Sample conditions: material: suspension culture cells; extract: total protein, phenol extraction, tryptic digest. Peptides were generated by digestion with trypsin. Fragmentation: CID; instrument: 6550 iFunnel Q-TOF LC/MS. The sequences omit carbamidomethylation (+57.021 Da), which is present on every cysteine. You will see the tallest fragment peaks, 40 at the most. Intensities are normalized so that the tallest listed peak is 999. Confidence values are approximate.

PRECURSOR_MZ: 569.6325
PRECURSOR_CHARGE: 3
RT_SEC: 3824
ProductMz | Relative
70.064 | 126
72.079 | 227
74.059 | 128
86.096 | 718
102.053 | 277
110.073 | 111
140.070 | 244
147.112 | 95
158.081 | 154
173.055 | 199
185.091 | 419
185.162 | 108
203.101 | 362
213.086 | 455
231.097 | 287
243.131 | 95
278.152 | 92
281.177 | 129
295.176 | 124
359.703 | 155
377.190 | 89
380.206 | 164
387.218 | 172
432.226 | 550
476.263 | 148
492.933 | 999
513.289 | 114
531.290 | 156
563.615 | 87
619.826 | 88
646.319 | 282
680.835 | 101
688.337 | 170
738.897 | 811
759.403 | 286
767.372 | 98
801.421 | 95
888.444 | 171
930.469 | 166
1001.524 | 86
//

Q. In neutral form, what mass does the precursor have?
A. The calculation (m/z − 1.00728) × 3 returns 1705.876 Da.

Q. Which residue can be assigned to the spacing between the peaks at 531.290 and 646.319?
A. Peak-to-peak difference 115.029; matches aspartate (D), residue mass 115.027.

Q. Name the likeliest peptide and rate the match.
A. ETPAAHVIELDVPGMK (firm, 99%)

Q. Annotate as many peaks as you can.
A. y1+ (147.112) | y1++ (74.059) | y2+ (278.152) | y4+ (432.226) | y5+ (531.290) | y6+ (646.319) | y7+ (759.403) | y7++ (380.206) | y8+ (888.444) | y9+ (1001.524) | y14++ (738.897) | y14+++ (492.933) | b2+ (231.097) | b2-H2O+ (213.086) | b7-H2O+ (688.337) | b8-H2O+ (801.421) | b9-H2O+ (930.469) | a1+ (102.053) | a2+ (203.101) | precursor-H2O+++ (563.615) | internal IE (243.131) | internal PAAH (377.190) | immonium P (70.064) | immonium V (72.079) | immonium L/I (86.096) | immonium H (110.073)